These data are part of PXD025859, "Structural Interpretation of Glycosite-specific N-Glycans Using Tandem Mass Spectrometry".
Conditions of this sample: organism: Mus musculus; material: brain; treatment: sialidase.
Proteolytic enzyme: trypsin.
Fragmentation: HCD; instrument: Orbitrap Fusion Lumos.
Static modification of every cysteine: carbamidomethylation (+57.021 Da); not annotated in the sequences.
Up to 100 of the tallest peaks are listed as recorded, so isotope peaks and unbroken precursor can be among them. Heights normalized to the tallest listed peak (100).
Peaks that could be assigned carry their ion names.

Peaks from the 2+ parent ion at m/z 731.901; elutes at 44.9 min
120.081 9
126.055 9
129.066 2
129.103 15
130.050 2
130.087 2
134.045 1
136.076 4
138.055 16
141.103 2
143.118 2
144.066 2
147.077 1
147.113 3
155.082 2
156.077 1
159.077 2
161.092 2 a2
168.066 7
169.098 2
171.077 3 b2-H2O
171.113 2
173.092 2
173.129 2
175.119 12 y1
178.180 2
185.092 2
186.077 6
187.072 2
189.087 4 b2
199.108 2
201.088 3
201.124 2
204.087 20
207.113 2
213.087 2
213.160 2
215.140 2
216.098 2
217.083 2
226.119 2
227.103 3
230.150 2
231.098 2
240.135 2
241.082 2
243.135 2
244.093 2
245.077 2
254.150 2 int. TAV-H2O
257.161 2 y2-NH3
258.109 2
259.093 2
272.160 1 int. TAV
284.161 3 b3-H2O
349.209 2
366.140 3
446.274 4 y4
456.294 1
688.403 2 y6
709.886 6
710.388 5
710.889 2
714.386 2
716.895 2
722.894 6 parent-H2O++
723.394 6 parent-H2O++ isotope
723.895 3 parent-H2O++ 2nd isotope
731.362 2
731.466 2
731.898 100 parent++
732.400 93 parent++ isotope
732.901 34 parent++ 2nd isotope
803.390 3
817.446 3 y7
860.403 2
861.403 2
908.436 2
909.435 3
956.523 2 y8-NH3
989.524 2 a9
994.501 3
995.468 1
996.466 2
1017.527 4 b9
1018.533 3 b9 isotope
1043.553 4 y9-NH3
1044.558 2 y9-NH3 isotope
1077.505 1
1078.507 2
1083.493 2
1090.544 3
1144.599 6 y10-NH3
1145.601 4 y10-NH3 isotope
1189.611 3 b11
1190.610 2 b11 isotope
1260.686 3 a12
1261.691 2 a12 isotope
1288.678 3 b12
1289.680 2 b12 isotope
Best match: STITSREIQ(+0.98)TAVR
Est. probability: 99%
Chemical formula: C60H107N19O23 | Matched intensity: 60% | Bonds covered: 6 of 12 | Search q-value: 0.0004 | Measured neutral mass: 1461.787 Da | Order taken from the database: S1-T2, I3-R6, I8-Q9, T10-A11